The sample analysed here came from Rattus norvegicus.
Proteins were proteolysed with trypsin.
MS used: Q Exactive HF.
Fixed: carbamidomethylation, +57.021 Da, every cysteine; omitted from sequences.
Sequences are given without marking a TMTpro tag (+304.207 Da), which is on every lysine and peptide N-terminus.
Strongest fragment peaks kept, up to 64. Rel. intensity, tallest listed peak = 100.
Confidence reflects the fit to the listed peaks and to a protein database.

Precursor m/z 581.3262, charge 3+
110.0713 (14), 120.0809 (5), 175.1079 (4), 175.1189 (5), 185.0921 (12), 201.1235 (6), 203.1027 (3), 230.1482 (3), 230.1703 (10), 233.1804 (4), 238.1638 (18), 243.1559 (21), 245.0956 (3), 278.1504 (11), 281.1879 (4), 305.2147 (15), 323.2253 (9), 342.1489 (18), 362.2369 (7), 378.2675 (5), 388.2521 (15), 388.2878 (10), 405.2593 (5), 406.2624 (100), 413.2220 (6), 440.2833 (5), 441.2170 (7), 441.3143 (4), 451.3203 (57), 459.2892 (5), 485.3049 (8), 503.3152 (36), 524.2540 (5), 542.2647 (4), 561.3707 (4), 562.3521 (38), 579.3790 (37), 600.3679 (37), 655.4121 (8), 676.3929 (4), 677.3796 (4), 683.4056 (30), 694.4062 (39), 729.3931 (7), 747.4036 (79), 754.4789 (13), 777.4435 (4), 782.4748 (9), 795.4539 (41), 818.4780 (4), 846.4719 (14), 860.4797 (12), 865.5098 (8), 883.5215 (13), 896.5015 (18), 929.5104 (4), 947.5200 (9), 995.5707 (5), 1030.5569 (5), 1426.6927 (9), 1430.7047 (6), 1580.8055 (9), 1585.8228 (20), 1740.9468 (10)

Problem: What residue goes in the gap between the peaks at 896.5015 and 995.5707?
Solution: The separation is 99.0692, consistent with valine (V) at residue mass 99.0684.

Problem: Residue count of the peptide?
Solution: A total of 10 residues.

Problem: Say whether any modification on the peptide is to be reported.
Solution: Yes, list oxidation on M4.

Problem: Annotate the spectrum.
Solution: 451.3203 [y1 +K] | 579.3790 [y2 +Q] | 694.4062 [y3 +D] | 795.4539 [y4 +T] | 896.5015 [y5 +T] | 995.5707 [y6 +V] | 406.2624 [b1 +T] | 503.3152 [b2 +P] | 600.3679 [b3 +P] | 747.4036 [b4 +M(ox)] | 846.4719 [b5 +V] | 947.5200 [b6 +T] | 561.3707 [y2-H2O] | 562.3521 [y2-NH3] | 676.3929 [y3-H2O] | 677.3796 [y3-NH3] | 777.4435 [y4-H2O] | 485.3049 [b2-H2O] | 683.4056 [b4-CH4SO] | 729.3931 [b4-H2O] | 782.4748 [b5-CH4SO] | 883.5215 [b6-CH4SO] | 929.5104 [b6-H2O] | 1030.5569 [b7-H2O] | 378.2675 [a1] | 818.4780 [a5] | 175.1079 [internal TT-CO] | 185.0921 [internal TT-H2O] | 201.1235 [internal VT] | 203.1027 [internal TT] | 245.0956 [internal PM(ox)] | 342.1489 [internal PPM(ox)] | 441.2170 [internal PPM(ox)V] | 542.2647 [internal PPM(ox)VT] | 305.2147 [intact tag]

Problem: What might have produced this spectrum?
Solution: TPPM(ox)VTTDQK (99%)

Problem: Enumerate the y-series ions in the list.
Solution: y1, y2, y3, y4, y5 and y6.

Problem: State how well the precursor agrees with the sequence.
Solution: Calculated m/z 581.3265 implies an error of -0.5 ppm.

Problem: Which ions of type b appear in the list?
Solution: b1, b2, b3, b4, b5 and b6.